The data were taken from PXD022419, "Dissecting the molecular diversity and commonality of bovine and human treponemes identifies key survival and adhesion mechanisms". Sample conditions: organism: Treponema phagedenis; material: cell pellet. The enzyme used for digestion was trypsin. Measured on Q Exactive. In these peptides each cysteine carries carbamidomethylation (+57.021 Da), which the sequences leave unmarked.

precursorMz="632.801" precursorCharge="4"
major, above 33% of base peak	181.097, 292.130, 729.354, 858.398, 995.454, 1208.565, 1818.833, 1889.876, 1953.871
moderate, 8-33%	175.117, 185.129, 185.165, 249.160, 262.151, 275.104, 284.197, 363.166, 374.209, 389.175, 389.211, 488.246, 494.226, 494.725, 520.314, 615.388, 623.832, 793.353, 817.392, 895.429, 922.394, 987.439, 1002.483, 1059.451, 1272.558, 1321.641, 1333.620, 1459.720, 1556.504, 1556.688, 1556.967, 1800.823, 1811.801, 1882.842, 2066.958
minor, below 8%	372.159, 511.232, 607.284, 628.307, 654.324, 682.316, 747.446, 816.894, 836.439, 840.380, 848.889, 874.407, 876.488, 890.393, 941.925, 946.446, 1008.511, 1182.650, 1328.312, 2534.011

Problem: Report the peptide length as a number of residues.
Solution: 23 residues.

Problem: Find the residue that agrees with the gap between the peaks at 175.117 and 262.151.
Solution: The separation is 87.034, consistent with serine (S) at residue mass 87.032.

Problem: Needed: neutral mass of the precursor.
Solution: That works out to 2527.175 Da: (m/z − 1.00728) × 4.

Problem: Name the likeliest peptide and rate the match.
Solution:
1. YQAVIAADSSHINVHETGM(ox)PESR | 99%

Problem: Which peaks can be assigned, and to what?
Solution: 175.117 y(1) | 262.151 y(2) | 275.104 b(2)-17 | 284.197 int(AVI) | 292.130 b(2) | 363.166 b(3) | 488.246 y(4) | 628.307 y(6)-64 | 729.354 y(7)-64 | 793.353 y(7) | 816.894 y(15)-64(2+) | 840.380 y(15)-17(2+) | 848.889 y(15)(2+) | 858.398 y(8)-64 | 922.394 y(8) | 941.925 y(17)(2+) | 995.454 y(9)-64 | 1059.451 y(9) | 1208.565 y(11)-64 | 1272.558 y(11) | 1811.801 y(16) | 1818.833 y(17)-64 | 1882.842 y(17) | 1889.876 y(18)-64 | 1953.871 y(18) | 2066.958 y(19)

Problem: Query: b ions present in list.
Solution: b2 and b3.

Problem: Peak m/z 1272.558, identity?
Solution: What appears at m/z 1272.558 is y(11), namely the last 11 residues (NVHETGMPESR), charge 1+.